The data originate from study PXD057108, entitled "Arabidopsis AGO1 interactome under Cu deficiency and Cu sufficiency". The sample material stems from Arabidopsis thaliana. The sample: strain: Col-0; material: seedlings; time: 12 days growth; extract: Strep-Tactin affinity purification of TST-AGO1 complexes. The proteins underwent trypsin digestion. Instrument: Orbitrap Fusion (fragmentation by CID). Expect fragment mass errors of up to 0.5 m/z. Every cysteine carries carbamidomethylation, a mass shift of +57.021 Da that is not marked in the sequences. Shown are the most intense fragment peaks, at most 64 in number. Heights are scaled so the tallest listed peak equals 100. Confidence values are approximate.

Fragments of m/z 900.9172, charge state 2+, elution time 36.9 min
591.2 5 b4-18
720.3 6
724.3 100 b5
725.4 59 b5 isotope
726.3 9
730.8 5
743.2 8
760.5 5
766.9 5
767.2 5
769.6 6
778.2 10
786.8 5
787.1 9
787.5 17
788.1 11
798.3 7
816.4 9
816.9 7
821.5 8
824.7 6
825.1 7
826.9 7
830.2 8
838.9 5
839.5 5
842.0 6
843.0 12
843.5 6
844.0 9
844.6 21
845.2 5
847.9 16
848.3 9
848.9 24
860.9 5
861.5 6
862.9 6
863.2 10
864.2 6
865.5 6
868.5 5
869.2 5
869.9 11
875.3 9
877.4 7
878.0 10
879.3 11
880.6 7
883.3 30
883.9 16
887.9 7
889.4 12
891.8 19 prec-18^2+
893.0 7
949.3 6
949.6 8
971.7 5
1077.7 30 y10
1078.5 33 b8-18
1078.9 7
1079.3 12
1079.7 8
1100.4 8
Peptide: YRCEDPKFTEGTAQV
Confidence: good, 90%
Mods: only the fixed ones
Formula: C77H117N21O27S
Calculated mass: 1799.8148 Da
Share of listed intensity explained: 33%
Backbone bonds with an ion: 1 of 14
Observed mass: 1799.820 Da
Order not shown by the fragments: Y1-D5, P6-V15